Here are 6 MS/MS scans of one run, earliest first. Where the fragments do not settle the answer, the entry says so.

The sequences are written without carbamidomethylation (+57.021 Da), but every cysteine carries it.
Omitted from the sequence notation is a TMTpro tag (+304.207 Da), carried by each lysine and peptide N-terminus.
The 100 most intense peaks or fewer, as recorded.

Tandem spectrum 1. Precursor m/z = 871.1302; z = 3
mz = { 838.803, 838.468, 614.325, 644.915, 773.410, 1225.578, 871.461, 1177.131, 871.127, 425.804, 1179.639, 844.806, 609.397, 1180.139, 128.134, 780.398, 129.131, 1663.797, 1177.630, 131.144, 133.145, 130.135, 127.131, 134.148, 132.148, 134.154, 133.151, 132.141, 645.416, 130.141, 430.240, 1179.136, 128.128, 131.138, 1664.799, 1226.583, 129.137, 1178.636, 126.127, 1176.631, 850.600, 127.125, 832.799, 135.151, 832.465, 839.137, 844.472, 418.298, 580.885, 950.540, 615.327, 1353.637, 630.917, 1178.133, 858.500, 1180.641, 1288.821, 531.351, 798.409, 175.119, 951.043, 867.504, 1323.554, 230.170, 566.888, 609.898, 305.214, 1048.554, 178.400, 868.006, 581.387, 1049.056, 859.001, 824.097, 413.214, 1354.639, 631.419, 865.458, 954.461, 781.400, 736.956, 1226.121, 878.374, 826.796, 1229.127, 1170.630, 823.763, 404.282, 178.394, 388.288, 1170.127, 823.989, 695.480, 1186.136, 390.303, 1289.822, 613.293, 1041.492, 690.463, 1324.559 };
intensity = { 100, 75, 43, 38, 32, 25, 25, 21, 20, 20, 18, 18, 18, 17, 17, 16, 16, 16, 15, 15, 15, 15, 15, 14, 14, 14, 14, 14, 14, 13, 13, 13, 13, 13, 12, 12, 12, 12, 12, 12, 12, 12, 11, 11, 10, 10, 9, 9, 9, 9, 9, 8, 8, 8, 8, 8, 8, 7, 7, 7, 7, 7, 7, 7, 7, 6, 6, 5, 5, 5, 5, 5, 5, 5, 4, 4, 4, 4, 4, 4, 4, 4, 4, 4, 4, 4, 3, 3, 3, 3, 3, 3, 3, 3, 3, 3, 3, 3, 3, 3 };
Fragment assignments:
- prec-H3PO4+++ iso1, 838.803
- prec-H3PO4+++, 838.468
- y6, 614.325
- b8++, 644.915
- y13-H3PO4, 1225.578
- prec+++ iso1, 871.461
- prec+++, 871.127
- b2++, 425.804
- b7++, 609.397
- reporter ion, 128.134
- y8-H3PO4, 780.398
- reporter ion, 129.131
- y19-H3PO4, 1663.797
- reporter ion, 131.144
- reporter ion, 133.145
- reporter ion, 130.135
- reporter ion, 127.131
- reporter ion, 134.148
- reporter ion, 132.148
- reporter ion, 134.154
- reporter ion, 133.151
- reporter ion, 132.141
- b8++ iso1, 645.416
- reporter ion, 130.141
- y4, 430.240
- reporter ion, 128.128
- reporter ion, 131.138
- y19-H3PO4 iso1, 1664.799
- y13-H3PO4 iso1, 1226.583
- reporter ion, 129.137
- reporter ion, 126.127
- b2, 850.600
- reporter ion, 127.125
- reporter ion, 135.151
- prec-H3PO4+++ iso2, 839.137
- b1, 418.298
- b6++, 580.885
- b15-H3PO4++, 950.540
- y6 iso1, 615.327
- y15-H3PO4, 1353.637
- b13-H2O++, 858.500
- b8, 1288.821
- b5++, 531.351
- y1, 175.119
- b15-H3PO4++ iso1, 951.043
- b13++, 867.504
- y13, 1323.554
- b7++ iso1, 609.898
- cleaved tag, 305.214
- y20-H3PO4++, 1048.554
- b13++ iso1, 868.006
- b6++ iso1, 581.387
- y20-H3PO4++ iso1, 1049.056
- b13-H2O++ iso1, 859.001
- y4-NH3, 413.214
- y15-H3PO4 iso1, 1354.639
- prec-NH3+++, 865.458
- y10-H3PO4, 954.461
- y8-H3PO4 iso1, 781.400
- b10++, 736.956
- y8, 878.374
- b12++, 823.989
- a1, 390.303
- b8 iso1, 1289.822
- y13-H3PO4++, 613.293
- y11-H3PO4, 1041.492
- y13 iso1, 1324.559
Top hit: LKPGGVGAPSSSSPS(+79.97)PSPSAR 95%
Neutral mass: 2610.369 Da

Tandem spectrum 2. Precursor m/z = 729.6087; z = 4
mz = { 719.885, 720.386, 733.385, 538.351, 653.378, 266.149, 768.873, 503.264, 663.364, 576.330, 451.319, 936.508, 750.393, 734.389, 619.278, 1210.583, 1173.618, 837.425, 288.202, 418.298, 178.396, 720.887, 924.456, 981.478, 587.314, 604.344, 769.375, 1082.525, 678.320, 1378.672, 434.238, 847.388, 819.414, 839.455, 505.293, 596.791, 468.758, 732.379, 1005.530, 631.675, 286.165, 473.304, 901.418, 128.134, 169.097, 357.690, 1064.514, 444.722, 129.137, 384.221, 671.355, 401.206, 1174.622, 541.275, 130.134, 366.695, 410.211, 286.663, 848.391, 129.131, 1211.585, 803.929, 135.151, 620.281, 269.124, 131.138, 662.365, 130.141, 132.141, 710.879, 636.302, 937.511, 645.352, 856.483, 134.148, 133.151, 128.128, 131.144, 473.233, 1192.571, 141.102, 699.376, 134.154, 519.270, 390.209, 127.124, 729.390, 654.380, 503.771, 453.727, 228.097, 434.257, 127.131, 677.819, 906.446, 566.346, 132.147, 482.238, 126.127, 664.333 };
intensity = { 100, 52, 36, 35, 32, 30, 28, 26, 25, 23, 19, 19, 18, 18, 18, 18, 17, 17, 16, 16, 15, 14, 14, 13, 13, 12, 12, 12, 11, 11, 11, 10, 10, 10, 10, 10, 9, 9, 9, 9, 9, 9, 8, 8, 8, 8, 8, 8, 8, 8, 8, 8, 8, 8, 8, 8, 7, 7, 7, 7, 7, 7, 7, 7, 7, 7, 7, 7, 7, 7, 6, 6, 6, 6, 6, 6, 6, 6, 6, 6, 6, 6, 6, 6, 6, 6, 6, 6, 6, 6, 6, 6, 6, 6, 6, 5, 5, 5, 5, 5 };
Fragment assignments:
- y11-H3PO4++, 719.885
- y11-H3PO4++ iso1, 720.386
- b5-H2O iso1, 733.385
- y2, 538.351
- y3, 653.378
- internal PAP, 266.149
- y11++, 768.873
- y6-H3PO4++, 503.264
- b4, 663.364
- b3, 576.330
- y1, 451.319
- y5, 936.508
- b5, 750.393
- b5-H2O iso2, 734.389
- b10, 1210.583
- y8-H3PO4, 1173.618
- b6, 837.425
- y11-H3PO4++ iso2, 720.887
- b7, 924.456
- b8, 981.478
- y8-H3PO4++, 587.314
- y11++ iso1, 769.375
- b9, 1082.525
- b12, 1378.672
- internal PAPPA, 434.238
- b6-H2O, 819.414
- y4, 839.455
- b2, 505.293
- y5++, 468.758
- b5-H2O, 732.379
- y6-H3PO4, 1005.530
- reporter ion, 128.134
- internal PA, 169.097
- b9-H2O, 1064.514
- reporter ion, 129.137
- y10-H3PO4++, 671.355
- y8-H3PO4 iso1, 1174.622
- reporter ion, 130.134
- reporter ion, 129.131
- b10 iso1, 1211.585
- y13-H3PO4++, 803.929
- reporter ion, 135.151
- reporter ion, 131.138
- reporter ion, 130.141
- reporter ion, 132.141
- y8++, 636.302
- y5 iso1, 937.511
- b4-H2O, 645.352
- reporter ion, 134.148
- reporter ion, 133.151
- reporter ion, 128.128
- reporter ion, 131.144
- b10-H2O, 1192.571
- internal PA-CO, 141.102
- reporter ion, 134.154
- reporter ion, 127.124
- y3 iso1, 654.380
- y6-H3PO4++ iso1, 503.771
- b1, 434.257
- reporter ion, 127.131
- b7-H2O, 906.446
- reporter ion, 132.147
- reporter ion, 126.127
Top hit: EAASSSSGTQPAPPAPAS(+79.97)PWDSK picked at isotope +1 99%
Neutral mass: 2914.406 Da (M+1 peak)

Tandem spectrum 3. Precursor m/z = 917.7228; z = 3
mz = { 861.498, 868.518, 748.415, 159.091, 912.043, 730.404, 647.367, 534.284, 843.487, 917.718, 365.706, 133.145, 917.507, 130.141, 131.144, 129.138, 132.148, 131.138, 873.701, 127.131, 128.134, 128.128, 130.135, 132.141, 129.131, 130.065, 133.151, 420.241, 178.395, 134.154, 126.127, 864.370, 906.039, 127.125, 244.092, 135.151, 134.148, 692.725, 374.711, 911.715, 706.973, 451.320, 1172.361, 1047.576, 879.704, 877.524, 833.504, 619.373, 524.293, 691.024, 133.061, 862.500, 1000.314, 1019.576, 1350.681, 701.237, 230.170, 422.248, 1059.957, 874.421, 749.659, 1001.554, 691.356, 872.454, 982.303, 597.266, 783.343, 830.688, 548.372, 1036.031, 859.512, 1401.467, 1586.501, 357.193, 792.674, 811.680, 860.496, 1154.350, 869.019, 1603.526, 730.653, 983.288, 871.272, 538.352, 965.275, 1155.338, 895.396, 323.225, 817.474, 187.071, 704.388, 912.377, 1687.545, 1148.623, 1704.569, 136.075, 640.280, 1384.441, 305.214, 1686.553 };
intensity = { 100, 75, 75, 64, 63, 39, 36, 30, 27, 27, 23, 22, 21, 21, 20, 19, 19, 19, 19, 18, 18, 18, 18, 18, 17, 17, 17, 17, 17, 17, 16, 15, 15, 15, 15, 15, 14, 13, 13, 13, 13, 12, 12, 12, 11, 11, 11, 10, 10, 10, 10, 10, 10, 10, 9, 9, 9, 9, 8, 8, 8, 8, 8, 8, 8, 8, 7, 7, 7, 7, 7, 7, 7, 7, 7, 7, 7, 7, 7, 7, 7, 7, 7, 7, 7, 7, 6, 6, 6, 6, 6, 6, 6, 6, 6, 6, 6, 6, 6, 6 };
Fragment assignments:
- b5, 861.498
- b4, 748.415
- immonium W, 159.091
- prec-NH3+++, 912.043
- b4-H2O, 730.404
- b3, 647.367
- b2, 534.284
- b5-H2O, 843.487
- prec+++, 917.718
- reporter ion, 133.145
- reporter ion, 130.141
- reporter ion, 131.144
- reporter ion, 129.138
- reporter ion, 132.148
- reporter ion, 131.138
- reporter ion, 127.131
- reporter ion, 128.134
- reporter ion, 128.128
- reporter ion, 130.135
- reporter ion, 132.141
- reporter ion, 129.131
- reporter ion, 133.151
- b1, 420.241
- reporter ion, 134.154
- reporter ion, 126.127
- reporter ion, 127.125
- y2-H2O, 244.092
- reporter ion, 135.151
- reporter ion, 134.148
- prec-H2O+++, 911.715
- y12, 1172.361
- b6, 1047.576
- a5, 833.504
- a3, 619.373
- b5 iso1, 862.500
- y10, 1000.314
- a6, 1019.576
- b9, 1350.681
- y10-H2O, 982.303
- y14, 1401.467
- y16-NH3, 1586.501
- y12-H2O, 1154.350
- y16, 1603.526
- y10-NH3, 983.288
- y12-NH3, 1155.338
- internal GE, 187.071
- prec-NH3+++ iso1, 912.377
- y17-H2O iso1, 1687.545
- b7, 1148.623
- y17, 1704.569
- y14-NH3, 1384.441
- cleaved tag, 305.214
- y17-H2O, 1686.553
Top hit: DNLTLWTSDTQGDEAEAGEGGEN, carrying a calcium ion in place of two protons (+37.947 Da) at an undetermined site 90%
Neutral mass: 2750.147 Da

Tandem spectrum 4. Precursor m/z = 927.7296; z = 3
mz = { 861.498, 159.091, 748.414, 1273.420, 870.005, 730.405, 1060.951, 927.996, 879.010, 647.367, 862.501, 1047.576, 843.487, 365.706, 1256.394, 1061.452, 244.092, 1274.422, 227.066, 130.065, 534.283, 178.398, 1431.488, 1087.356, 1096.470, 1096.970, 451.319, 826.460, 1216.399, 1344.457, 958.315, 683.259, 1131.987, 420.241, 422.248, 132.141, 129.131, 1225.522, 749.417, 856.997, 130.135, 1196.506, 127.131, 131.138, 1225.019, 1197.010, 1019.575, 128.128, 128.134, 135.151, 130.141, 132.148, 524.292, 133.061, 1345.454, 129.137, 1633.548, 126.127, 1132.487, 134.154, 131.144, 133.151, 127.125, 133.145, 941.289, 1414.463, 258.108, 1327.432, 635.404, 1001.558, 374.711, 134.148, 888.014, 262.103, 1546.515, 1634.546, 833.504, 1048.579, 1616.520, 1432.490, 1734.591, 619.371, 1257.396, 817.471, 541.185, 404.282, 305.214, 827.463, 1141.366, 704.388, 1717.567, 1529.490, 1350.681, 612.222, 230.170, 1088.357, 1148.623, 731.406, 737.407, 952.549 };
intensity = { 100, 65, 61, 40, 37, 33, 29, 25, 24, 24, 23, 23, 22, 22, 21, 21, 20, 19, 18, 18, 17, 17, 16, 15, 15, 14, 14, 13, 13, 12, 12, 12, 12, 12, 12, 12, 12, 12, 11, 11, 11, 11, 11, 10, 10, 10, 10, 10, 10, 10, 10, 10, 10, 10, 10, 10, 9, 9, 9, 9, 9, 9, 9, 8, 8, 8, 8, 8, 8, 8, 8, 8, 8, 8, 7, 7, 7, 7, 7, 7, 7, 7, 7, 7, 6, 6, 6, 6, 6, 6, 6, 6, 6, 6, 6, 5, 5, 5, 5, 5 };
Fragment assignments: no assignments
Top hit: unassigned
Neutral mass: 2780.167 Da

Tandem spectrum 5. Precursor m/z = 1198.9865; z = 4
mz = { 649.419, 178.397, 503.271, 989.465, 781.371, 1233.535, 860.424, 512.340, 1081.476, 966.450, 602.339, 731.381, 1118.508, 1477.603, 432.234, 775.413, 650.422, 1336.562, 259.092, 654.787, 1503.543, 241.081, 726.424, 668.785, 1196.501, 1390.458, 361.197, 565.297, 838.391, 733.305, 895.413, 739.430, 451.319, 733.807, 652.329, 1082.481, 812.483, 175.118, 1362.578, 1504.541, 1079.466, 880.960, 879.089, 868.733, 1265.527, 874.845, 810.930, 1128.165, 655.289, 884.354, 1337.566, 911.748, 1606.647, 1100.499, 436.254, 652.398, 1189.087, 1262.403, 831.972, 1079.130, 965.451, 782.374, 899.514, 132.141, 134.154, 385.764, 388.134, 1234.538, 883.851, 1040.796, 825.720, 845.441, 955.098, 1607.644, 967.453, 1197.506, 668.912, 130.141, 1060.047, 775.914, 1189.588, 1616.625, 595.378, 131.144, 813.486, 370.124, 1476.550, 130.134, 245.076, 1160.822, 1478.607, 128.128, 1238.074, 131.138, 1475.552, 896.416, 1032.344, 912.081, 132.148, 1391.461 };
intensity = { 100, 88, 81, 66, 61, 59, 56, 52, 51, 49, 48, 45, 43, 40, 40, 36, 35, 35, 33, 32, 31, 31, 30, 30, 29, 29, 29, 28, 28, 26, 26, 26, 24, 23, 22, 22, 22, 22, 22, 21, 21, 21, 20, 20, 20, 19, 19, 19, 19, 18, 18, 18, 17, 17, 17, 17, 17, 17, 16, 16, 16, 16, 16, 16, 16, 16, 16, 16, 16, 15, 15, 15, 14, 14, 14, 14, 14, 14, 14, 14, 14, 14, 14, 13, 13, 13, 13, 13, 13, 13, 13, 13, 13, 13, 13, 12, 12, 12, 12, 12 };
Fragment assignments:
- y4, 503.271
- y8, 989.465
- y10, 1233.535
- y7, 860.424
- b6++, 512.340
- y5, 602.339
- y6, 731.381
- y9, 1118.508
- y12, 1477.603
- y3, 432.234
- b10++, 775.413
- y24++, 1503.543
- b10-H3PO4++, 726.424
- y2, 361.197
- y1, 175.118
- y11, 1362.578
- b13-H3PO4++, 880.960
- b11++, 810.930
- y13, 1606.647
- y9-H2O, 1100.499
- reporter ion, 132.141
- reporter ion, 134.154
- b4++, 385.764
- internal EEE, 388.134
- y10 iso1, 1234.538
- b12-H3PO4++, 845.441
- y13 iso1, 1607.644
- b9-H3PO4++, 668.912
- reporter ion, 130.141
- b10++ iso1, 775.914
- b8-H3PO4++, 595.378
- reporter ion, 131.144
- internal EEE-H2O, 370.124
- reporter ion, 130.134
- y12 iso1, 1478.607
- reporter ion, 128.128
- reporter ion, 131.138
- reporter ion, 132.148
Top hit: RLPVPRPS(+79.97)FDAS(+79.97)AS(+79.97)EEEEEEEEEEDEDEEEEVAAWR 95%
Neutral mass: 4791.917 Da

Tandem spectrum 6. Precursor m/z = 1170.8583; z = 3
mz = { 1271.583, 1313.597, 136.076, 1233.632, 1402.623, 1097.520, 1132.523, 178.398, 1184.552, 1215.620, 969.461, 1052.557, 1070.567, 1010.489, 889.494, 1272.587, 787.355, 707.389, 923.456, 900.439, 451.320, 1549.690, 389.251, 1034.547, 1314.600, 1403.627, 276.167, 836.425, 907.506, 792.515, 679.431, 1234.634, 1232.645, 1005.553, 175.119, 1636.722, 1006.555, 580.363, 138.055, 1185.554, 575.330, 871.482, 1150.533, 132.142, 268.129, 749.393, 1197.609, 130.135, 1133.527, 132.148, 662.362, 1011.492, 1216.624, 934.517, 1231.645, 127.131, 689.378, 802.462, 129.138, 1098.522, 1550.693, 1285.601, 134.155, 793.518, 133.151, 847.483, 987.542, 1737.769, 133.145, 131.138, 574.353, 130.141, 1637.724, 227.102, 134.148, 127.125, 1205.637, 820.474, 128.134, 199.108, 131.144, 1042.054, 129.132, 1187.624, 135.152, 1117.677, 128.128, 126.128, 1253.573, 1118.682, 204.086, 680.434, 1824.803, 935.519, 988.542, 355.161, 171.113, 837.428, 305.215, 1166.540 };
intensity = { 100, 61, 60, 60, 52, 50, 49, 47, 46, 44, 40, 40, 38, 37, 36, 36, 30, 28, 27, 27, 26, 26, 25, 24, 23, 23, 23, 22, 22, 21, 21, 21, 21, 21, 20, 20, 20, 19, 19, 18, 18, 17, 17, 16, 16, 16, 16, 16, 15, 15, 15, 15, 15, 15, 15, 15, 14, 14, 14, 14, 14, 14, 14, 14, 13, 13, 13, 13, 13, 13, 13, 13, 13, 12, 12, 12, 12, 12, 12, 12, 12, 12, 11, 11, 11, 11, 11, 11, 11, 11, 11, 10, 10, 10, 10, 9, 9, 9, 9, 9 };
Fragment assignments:
- y12, 1271.583
- b8, 1313.597
- immonium Y, 136.076
- y13, 1402.623
- y10, 1097.520
- b7-H2O, 1132.523
- y11, 1184.552
- b8-H3PO4, 1215.620
- b6-H2O, 969.461
- b7-H3PO4, 1052.557
- y9, 1010.489
- b6-H3PO4, 889.494
- y12 iso1, 1272.587
- b4, 787.355
- y8, 923.456
- b5, 900.439
- y14, 1549.690
- y3, 389.251
- b8 iso1, 1314.600
- y13 iso1, 1403.627
- y2, 276.167
- y7, 836.425
- y1, 175.119
- y15, 1636.722
- y11 iso1, 1185.554
- y4, 575.330
- b7, 1150.533
- reporter ion, 132.142
- y6, 749.393
- reporter ion, 130.135
- b7-H2O iso1, 1133.527
- reporter ion, 132.148
- y5, 662.362
- y9 iso1, 1011.492
- b8-H3PO4 iso1, 1216.624
- reporter ion, 127.131
- b4-H3PO4, 689.378
- b5-H3PO4, 802.462
- reporter ion, 129.138
- y10 iso1, 1098.522
- y14 iso1, 1550.693
- a8, 1285.601
- reporter ion, 134.155
- reporter ion, 133.151
- y16, 1737.769
- reporter ion, 133.145
- reporter ion, 131.138
- b3-H3PO4, 574.353
- reporter ion, 130.141
- y15 iso1, 1637.724
- reporter ion, 134.148
- reporter ion, 127.125
- reporter ion, 128.134
- internal PT, 199.108
- reporter ion, 131.144
- reporter ion, 129.132
- reporter ion, 135.152
- reporter ion, 128.128
- reporter ion, 126.128
- y12-H2O, 1253.573
- y17, 1824.803
- internal PT-CO, 171.113
- y7 iso1, 837.428
- cleaved tag, 305.215
- y11-H2O, 1166.540
Top hit: SS(+79.97)LDLSYYPTSSSTSFMSSSSSSSSWLTR picked at isotope +1 95%
Neutral mass: 3509.553 Da (M+1 peak)

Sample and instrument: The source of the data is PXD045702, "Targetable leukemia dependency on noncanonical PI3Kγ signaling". The sample originates from Homo sapiens. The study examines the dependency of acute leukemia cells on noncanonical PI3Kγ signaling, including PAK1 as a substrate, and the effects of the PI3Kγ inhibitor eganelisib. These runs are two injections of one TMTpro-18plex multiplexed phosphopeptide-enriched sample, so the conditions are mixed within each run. Sample conditions: extract: phosphopeptide enrichment (Fe-NTA). Proteins were digested with trypsin. Instrument: Orbitrap Fusion Lumos, HCD.